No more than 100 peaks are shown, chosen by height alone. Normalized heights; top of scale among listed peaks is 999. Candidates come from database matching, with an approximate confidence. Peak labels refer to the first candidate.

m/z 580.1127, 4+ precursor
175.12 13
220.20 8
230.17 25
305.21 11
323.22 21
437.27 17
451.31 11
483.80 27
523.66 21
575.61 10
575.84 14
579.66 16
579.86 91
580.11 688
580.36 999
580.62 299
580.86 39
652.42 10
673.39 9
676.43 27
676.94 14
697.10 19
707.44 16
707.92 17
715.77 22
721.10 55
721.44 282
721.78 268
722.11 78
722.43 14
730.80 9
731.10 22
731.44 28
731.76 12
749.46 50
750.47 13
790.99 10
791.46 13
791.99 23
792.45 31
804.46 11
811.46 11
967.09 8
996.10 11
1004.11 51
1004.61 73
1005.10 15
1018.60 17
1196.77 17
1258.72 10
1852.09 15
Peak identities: 580.36 is precursor++++ 13C | 580.11 is precursor++++ | 580.62 is precursor++++ 13C2 | 749.46 is y7+ | 676.43 is y10++ | 483.80 is b4++ | 523.66 is b7+++ | 750.47 is y7+ 13C | 175.12 is y1+ | 305.21 is cleaved tag | 575.61 is precursor-H2O++++ | 790.99 is y13++ | 652.42 is y6+
Suggested sequence: (tmtpro)-K(tmtpro)GGDGIK(tmtpro)PPPIIGR
Reliability: probable, 90%
Mods: a TMTpro tag on the N-terminus, a TMTpro tag on K1 and a TMTpro tag on K7
Formula: C87[13C]21H184N22[15N]6O26
Precursor error: -10.6 ppm
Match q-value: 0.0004
Observed mass: 2316.422 Da

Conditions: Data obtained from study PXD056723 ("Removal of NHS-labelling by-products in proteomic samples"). The study covers Homo sapiens and Bos taurus. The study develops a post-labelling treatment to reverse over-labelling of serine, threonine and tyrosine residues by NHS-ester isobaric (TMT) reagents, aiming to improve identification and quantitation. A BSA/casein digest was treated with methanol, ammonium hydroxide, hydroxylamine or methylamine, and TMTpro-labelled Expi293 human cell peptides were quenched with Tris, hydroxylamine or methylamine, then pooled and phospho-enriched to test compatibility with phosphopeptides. Conditions of this sample: strain: Expi293; material: cell line tryptic peptides; treatment: Tris quench. The enzyme used for digestion was trypsin. The instrument in this experiment was Orbitrap Ascend; ions were fragmented by HCD.